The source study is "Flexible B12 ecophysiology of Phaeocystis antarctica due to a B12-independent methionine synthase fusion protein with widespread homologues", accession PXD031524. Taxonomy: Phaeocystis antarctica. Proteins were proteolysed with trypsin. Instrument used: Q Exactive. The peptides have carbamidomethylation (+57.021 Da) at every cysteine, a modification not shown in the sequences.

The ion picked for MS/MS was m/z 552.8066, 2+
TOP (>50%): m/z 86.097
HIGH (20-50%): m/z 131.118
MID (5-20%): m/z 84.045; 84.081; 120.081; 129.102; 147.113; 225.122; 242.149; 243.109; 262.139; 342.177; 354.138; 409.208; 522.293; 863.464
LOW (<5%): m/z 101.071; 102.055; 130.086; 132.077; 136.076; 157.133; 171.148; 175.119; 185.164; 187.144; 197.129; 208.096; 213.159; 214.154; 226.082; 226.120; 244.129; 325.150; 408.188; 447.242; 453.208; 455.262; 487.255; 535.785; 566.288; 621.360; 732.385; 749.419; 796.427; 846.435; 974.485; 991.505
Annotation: 86.097 immonium L/I, 242.149 b2, 863.464 y7, 409.208 y3, 243.109 int. QN, 522.293 y4, 129.102 y1-H2O, 147.113 y1, 262.139 y2, 84.081 immonium K-NH3, 225.122 b2-NH3, 342.177 int. NQV, 84.045 immonium Q-NH3, 120.081 immonium F, 130.086 y1-NH3, 101.071 immonium Q, 621.360 y5, 487.255 y8-H2O^2, 974.485 y8-NH3, 455.262 int. NQVL, 846.435 y7-NH3, 214.154 a2, 749.419 y6, 185.164 int. VL-CO, 213.159 int. VL, 244.129 y2-H2O, 732.385 y6-NH3, 566.288 b5-NH3
Sequence: LQNQVLFDK (near certain)
Modifications: none
Bonds covered: 7 of 8
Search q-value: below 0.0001
Protein match: 40S ribosomal protein S25 (PANT1444_LOCUS14758, A0A7S0HUB8)
Protein positions: 54-62
Taxon: Phaeocystis antarctica